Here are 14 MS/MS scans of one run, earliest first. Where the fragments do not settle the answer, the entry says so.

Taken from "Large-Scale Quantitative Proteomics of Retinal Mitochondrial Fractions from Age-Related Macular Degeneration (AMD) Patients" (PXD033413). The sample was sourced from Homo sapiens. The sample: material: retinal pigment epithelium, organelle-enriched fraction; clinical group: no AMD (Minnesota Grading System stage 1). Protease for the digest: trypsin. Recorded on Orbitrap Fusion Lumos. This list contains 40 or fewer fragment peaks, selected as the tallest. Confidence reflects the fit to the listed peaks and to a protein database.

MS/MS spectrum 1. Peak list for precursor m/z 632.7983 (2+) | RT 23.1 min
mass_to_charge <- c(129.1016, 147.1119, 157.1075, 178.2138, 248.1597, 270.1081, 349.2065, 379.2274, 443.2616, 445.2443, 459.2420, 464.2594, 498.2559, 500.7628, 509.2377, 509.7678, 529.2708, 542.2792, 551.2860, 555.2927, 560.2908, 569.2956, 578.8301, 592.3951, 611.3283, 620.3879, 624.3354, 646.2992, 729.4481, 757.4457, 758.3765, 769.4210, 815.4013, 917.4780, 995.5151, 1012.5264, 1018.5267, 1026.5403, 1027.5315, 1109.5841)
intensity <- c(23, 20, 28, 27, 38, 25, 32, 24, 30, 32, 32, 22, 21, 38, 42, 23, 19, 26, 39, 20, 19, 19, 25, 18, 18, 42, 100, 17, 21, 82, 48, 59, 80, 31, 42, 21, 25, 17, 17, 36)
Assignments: y1-H2O 157.11; y7 758.38; y8 815.40
Peptide: FSSQGPGETAQR
Reliability: 0.60
Competing matches: something unlisted (0.40)
Neutral mass: 1263.582 Da

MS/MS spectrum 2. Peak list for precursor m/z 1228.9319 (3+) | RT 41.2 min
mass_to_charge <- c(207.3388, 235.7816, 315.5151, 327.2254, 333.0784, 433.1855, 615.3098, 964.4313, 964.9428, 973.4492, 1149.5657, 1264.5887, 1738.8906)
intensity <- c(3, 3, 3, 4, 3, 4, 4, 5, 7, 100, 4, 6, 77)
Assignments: b16-H2O^2+ 964.43; b16-NH3^2+ 964.94; b16^2+ 973.45; y14 1738.89
Peptide: IHHELNQFC[Carbamidomethyl]SAHTLQEVYIELFDQIDENLK at M+1
Reliability: 0.60
Competing matches: something unlisted (0.40)
Neutral mass: 3683.774 Da (M+1 peak)

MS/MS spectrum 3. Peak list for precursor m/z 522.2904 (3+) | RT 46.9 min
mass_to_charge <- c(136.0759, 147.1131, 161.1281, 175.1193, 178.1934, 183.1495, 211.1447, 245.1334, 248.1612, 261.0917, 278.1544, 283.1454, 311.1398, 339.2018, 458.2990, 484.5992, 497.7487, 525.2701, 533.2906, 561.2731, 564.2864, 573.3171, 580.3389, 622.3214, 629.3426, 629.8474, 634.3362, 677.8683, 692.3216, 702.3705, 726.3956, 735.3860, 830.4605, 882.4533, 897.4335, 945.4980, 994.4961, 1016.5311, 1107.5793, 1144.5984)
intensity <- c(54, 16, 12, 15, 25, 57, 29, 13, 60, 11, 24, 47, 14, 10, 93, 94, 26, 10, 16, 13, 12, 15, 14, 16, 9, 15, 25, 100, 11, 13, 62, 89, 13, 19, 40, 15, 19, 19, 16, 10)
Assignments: none
Peptide: unknown
Neutral mass: 1563.849 Da

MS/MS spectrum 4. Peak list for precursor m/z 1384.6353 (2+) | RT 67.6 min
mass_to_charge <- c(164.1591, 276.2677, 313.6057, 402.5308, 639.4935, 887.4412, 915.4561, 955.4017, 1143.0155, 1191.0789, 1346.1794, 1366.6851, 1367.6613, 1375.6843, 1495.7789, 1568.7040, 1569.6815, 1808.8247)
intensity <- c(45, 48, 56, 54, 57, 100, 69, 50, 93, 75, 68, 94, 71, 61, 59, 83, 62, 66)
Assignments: y8 887.44; y24^2+ 1191.08; b14 1367.66; y15 1568.70
Peptide: EQEPPPNPAPAAPAPGEDDPSSWASPR at M+1
Reliability: 0.60
Competing matches: something unlisted (0.40)
Neutral mass: 2767.256 Da (M+1 peak)

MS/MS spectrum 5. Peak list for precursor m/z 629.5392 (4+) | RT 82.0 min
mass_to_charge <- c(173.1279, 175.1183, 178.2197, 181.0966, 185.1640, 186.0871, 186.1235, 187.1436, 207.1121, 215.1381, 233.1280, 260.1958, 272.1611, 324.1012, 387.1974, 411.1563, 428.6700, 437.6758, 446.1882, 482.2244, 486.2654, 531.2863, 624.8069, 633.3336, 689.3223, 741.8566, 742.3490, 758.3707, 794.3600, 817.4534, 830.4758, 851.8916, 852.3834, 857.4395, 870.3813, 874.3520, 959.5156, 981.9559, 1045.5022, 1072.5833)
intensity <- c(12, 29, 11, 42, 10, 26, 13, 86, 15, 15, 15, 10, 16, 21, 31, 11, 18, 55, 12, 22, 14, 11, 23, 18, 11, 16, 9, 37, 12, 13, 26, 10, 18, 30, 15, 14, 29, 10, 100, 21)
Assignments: none
Peptide: unidentified
Neutral mass: 2514.128 Da

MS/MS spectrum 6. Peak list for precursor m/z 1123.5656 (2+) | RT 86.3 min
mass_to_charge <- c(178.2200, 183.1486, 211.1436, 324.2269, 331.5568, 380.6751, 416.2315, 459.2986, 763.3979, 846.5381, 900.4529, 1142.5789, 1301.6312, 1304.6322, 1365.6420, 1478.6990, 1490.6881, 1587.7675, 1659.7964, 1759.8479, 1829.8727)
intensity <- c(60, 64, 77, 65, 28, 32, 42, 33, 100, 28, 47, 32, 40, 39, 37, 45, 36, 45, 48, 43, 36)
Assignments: a2 183.15; b2 211.14; b3 324.23; y7 763.40; y8 900.45; y11 1301.63; y14 1587.77; y16 1759.85
Peptide: PILYTASQAC[Carbamidomethyl]LQHPDVAAYK
Reliability: 0.90
Error: -1.6 ppm
Neutral mass: 2245.117 Da

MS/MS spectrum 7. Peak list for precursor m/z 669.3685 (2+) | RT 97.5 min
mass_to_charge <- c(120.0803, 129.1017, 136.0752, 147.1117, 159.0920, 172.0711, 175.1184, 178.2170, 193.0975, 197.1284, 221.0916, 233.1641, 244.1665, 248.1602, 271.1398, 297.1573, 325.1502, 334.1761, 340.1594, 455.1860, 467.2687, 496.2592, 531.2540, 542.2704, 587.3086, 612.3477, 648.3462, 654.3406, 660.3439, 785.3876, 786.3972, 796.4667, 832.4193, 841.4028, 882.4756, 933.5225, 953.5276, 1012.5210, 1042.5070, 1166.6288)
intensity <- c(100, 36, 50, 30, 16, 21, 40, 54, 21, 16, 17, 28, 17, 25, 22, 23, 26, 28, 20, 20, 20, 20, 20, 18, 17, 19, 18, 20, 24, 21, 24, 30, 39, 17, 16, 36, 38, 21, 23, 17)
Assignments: y1-H2O 129.10; immonium Y 136.08; y1 147.11; a2 193.10; b2 221.09; y2 248.16; b3 334.18; y8^2+ 467.27; b9^2+ 496.26; b5 542.27; b11-H2O^2+ 587.31; y5 612.35; y7 796.47; y8 933.52
Peptide: GYLAHAIHQVTK
Reliability: 0.99
Error: -2.0 ppm
Neutral mass: 1336.722 Da

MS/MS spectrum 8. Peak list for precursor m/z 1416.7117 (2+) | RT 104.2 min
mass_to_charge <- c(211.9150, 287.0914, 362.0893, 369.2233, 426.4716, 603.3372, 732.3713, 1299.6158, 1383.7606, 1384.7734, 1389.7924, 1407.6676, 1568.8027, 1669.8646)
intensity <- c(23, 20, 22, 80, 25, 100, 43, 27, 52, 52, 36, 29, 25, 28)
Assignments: y3 369.22; y5 603.34; y6 732.37; y12 1383.76; y12 iso1 1384.77
Peptide: EAMEAQIQNFGQTPSQLLIEPHPPR at M+1
Reliability: 0.60
Competing matches: something unlisted (0.40)
Neutral mass: 2831.409 Da (M+1 peak)

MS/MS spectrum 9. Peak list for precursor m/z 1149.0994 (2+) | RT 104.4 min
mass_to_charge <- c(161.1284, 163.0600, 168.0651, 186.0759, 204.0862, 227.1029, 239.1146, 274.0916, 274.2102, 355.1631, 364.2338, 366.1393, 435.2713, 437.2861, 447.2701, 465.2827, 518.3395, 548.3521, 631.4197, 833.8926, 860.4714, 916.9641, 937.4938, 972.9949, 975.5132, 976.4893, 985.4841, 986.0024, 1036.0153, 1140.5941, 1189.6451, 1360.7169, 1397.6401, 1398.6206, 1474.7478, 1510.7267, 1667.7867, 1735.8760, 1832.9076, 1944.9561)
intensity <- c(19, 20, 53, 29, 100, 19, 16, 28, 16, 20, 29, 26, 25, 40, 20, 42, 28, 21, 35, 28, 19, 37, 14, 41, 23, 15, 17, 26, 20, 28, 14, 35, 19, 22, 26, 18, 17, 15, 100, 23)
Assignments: none
Peptide: none found
Neutral mass: 2296.184 Da

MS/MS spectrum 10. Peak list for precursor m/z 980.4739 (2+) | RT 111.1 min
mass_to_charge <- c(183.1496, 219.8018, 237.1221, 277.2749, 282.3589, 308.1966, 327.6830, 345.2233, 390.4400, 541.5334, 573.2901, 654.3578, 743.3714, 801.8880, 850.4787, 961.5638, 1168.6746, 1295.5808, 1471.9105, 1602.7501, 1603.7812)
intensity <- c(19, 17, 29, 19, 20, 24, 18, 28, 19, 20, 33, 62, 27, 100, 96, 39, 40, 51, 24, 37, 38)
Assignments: int PPL 308.20; y4 573.29; y13^2+ 801.89; y10 1295.58; y13 1602.75
Peptide: EVQPPLPDTFFDHFNR at M+1
Reliability: 0.60
Competing matches: something unlisted (0.40)
Neutral mass: 1958.933 Da (M+1 peak)

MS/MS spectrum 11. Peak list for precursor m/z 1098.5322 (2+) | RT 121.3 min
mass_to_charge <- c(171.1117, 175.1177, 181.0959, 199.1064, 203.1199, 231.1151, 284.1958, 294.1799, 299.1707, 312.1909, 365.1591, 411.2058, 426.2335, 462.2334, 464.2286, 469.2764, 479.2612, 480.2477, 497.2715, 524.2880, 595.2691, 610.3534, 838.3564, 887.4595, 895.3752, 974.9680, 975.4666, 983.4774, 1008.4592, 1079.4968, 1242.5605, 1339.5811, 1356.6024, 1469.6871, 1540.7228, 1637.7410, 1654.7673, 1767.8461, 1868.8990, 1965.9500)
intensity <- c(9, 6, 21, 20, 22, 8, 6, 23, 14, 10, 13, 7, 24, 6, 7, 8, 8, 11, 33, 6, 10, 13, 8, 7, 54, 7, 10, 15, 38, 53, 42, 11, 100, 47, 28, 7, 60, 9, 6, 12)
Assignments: int LG 171.11; y1 175.12; int PT-H2O 181.10; int PT 199.11; a2 203.12; b2 231.12; int PTI-H2O 294.18; int INA 299.17; int PTI 312.19; b4-H2O 411.21; int PTIN 426.23; int AINY 462.23; int PTINA 497.27; b5-H2O 524.29; y4 595.27; int PTINAI 610.35; y6 838.36; y7 895.38; y17-NH3^2+ 974.97; y17-NH3^2+ iso1 975.47; y17^2+ 983.48; y8 1008.46; y9 1079.50; y10 1242.56; y11-NH3 1339.58; y11 1356.60; y12 1469.69; y13 1540.72; y14-NH3 1637.74; y14 1654.77; y15 1767.85; y16 1868.90; y17 1965.95
Peptide: MVPTINAINYALGNEM[Oxidation]VC[Propionamide]R
Reliability: 0.75
Competing matches: something unlisted (0.25)
Neutral mass: 2195.050 Da

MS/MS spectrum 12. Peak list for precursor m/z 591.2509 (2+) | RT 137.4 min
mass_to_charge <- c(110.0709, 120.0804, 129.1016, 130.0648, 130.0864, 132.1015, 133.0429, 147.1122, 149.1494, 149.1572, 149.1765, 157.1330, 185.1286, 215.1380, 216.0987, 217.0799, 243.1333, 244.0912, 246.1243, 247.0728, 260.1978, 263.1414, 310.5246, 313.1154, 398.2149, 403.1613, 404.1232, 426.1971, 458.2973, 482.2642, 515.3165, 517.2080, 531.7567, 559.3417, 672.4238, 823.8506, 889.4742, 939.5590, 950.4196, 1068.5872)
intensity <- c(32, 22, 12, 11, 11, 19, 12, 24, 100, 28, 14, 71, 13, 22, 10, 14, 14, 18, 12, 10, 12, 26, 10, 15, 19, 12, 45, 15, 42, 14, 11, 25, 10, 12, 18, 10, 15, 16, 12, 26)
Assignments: y1 132.10; immonium C(cam) 133.04; a2 216.10; b2 244.09; y2 263.14; b3 404.12; b4 517.21
Peptide: NEC[Carbamidomethyl]LWTDML
Reliability: 0.99
Error: -1.7 ppm
Neutral mass: 1180.487 Da

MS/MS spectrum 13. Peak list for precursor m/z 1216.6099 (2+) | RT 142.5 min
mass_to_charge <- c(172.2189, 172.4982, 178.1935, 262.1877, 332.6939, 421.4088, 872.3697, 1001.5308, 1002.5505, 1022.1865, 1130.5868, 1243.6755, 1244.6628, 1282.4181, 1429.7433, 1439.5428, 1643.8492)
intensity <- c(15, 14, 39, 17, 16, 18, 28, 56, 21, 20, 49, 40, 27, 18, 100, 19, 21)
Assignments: b8-H2O 872.37; y9 1001.53; y10 1130.59; y11 1243.68; y12 1429.74; y14 1643.85
Peptide: AILC[Carbamidomethyl]SDETIWLEPEVLFSGPR
Reliability: 0.90
Error: -1.7 ppm
Neutral mass: 2431.205 Da

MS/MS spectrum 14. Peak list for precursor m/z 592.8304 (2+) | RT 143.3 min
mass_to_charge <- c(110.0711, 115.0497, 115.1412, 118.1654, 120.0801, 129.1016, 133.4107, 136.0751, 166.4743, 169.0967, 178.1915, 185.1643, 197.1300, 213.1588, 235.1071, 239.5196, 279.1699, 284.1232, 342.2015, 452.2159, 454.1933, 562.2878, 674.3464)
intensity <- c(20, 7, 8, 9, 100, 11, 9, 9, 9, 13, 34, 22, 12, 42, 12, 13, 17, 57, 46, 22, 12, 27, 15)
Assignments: immonium F 120.08; int PA 169.10; a2 185.16; b2 213.16; y2 279.17; int PAD 284.12; b3 342.20; int PAPAD 452.22; y5 562.29
Peptide: IVELPAPADFL
Reliability: 0.80
Competing matches: something unlisted (0.20)
Neutral mass: 1183.646 Da